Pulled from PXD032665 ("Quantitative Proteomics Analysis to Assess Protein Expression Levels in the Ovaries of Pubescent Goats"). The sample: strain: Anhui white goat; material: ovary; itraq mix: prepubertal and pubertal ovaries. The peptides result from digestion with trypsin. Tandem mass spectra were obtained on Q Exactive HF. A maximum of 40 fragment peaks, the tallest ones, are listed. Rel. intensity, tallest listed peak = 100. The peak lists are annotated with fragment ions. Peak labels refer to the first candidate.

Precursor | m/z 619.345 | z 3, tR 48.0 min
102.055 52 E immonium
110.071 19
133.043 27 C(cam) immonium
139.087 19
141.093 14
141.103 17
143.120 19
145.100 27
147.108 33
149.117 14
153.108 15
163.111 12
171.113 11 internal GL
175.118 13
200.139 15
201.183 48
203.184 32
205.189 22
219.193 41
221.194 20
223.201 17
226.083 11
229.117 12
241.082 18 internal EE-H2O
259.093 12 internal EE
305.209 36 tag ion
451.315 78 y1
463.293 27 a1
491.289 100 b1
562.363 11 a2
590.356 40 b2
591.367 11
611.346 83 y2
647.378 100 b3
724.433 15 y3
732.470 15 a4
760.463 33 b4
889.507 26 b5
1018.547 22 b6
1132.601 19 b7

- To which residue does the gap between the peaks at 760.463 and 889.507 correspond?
  The step is 129.044; glutamate (E) has residue mass 129.043 and matches it.

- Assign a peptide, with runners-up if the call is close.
  1. (+304.21)-WVGLEENLC(+57.02)K(+304.21) - high

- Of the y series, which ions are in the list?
  y1, y2 and y3.

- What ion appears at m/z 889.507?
  m/z 889.507: b5, the first 5 residues (WVGLE), charge 1+.

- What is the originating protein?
  Anion exchange protein (SLC4A1, A0A452E115), residues 139 to 148 (other genes whose proteins hold it: 6).